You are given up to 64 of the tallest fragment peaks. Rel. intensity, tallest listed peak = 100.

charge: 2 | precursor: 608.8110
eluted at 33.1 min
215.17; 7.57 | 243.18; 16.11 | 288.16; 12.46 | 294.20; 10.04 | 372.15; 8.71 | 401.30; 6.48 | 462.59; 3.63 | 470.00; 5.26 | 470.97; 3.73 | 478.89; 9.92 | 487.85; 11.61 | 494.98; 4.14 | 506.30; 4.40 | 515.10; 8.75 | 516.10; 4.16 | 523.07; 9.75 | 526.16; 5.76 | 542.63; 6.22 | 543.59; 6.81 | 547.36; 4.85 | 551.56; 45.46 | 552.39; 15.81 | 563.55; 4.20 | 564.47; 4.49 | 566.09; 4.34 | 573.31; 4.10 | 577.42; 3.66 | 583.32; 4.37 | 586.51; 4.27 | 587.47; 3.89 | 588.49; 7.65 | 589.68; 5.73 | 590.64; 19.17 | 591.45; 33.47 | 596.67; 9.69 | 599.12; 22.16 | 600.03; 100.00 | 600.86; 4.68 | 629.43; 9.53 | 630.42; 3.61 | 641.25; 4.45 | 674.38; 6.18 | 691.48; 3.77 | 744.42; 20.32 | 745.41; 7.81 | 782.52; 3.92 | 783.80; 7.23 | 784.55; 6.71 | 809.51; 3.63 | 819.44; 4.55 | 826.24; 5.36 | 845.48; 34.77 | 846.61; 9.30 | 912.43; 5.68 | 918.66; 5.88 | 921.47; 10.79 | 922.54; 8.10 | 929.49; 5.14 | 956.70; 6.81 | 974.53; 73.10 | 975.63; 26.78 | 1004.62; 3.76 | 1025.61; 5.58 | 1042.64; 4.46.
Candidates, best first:
- LEETDNNLLR (confidence 0.99)
Mods: none; Chemical formula: C50H85N15O20; Calculated monoisotopic mass: 1215.6095 Da; Matched intensity: 51%; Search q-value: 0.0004; Residues the ladder does not order: L1-E2
Marked peaks:
a2	215.17
b2	243.18
y2	288.16
b3	372.15
y3	401.30
y8-H2O^2	478.89
y8^2	487.85
parent-H2O^2	600.03
y5	629.43
y5+i	630.42
y6	744.42
y6+i	745.41
y7	845.48
y7+i	846.61
b8-NH3	912.43
b8	929.49
y8	974.53
y8+i	975.63
b9	1042.64

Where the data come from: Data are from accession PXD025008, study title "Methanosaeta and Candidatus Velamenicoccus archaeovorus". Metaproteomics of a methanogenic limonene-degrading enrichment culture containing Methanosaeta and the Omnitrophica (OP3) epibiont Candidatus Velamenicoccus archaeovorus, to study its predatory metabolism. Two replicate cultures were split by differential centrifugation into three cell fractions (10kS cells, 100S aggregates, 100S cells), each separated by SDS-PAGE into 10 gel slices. The sample: run type: fraction series; organism: Methanosaeta and Candidatus Velamenicoccus archaeovorus (enrichment culture); material: cells; medium: methanogenic medium with limonene as carbon source; fraction: gel slice 01. Cleavage enzyme: trypsin. Acquisition details: instrument LTQ Orbitrap Velos, fragmentation CID. Fragments were measured at unit resolution, so match them within 0.5 m/z.